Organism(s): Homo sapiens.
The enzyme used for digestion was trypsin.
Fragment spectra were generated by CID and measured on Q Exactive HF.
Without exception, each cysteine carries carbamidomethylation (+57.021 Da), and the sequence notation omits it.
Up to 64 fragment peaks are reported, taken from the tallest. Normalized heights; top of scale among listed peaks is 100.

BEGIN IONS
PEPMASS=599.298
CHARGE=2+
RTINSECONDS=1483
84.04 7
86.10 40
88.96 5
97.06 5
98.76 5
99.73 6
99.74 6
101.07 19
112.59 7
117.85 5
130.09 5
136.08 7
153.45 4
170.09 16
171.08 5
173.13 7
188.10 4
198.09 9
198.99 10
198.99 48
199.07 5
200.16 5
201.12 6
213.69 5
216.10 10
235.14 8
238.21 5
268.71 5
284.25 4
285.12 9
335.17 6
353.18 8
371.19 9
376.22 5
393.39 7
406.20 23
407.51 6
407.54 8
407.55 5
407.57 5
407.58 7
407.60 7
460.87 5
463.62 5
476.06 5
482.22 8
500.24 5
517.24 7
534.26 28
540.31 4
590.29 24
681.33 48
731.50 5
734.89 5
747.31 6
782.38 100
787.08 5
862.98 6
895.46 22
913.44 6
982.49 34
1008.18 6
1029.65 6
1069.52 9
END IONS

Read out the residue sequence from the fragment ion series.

The 2+ precursor ion, m/z 599.298, has neutral mass 1196.581 Da.

Take water plus a proton (19.018) as the start and read the y series from the C-terminus:
y? 406.20: +387.18 = an unassigned stretch
y? 534.26: +128.06 = Q
y? 681.33: +147.07 = F
y? 782.38: +101.05 = T
y? 895.46: +113.08 = L/I
y? 982.49: +87.03 = S
y? 1069.52: +87.03 = S
Step from the last y ion to MH+: 128.07 = Q

From these steps alone: QSSLTFQ[387.18]. I and L are not distinguished.

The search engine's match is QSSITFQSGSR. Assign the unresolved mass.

Gap 387.18 -> SGSR (387.187)
Calculated mass 1196.579 Da; observed 1196.581 Da.

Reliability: high
Interpreted peaks: 406.20 [y(4)], 534.26 [y(5)], 681.33 [y(6)], 782.38 [y(7)], 895.46 [y(8)], 982.49 [y(9)], 1069.52 [y(10)], 216.10 [b(2)], 517.24 [y(5)-NH3], 198.09 [b(2)-H2O], 199.07 [b(2)-NH3], 285.12 [b(3)-H2O], 500.24 [b(5)-NH3], 101.07 [a(1)], 188.10 [a(2)], 590.29 [precursor-H2O 2+], 173.13 [internal SI-CO], 201.12 [internal SI], 84.04 [imm. Q-NH3], 86.10 [imm. L/I]